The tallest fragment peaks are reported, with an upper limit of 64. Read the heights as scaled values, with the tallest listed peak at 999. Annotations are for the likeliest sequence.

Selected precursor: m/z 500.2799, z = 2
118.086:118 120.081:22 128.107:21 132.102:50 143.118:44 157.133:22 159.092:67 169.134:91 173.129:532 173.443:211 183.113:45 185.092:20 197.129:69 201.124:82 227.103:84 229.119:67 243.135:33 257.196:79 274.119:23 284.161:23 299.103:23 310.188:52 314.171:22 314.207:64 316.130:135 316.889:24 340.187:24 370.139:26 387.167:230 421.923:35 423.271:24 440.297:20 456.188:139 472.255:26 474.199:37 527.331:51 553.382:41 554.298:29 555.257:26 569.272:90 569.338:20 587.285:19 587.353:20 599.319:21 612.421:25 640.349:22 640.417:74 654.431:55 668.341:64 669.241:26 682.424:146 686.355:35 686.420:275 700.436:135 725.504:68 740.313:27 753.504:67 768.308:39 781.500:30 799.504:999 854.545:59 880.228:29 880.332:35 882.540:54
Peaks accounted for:
| m/z | ion |
|---|---|
| 118.086 | y1 |
| 314.207 | y3 |
| 316.130 | b2 |
| 387.167 | b3 |
| 599.319 | b5 |
| 686.355 | b6 |
| 668.341 | b6-H2O |
| 159.092 | W immonium |
Interpretation: WEALVSPVV
Confidence: 0.90
Modifications: none; Formula: C48H74N10O13; Monoisotopic mass: 998.5437 Da; Matched intensity: 14%; Bond coverage: 5 of 8; Protein: Cullin-7 (CUL7, Q14999); Protein positions: 1043-1051; Taxon: Homo sapiens; Neutral mass: 998.545 Da; Order not fixed by the main ion series: W1-E2, L4-V5, P7-V8

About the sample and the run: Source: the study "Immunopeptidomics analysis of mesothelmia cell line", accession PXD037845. The biological material was derived from Homo sapiens. Peptides analyzed as is, no protease digest. Mass spectrometer: Orbitrap Fusion.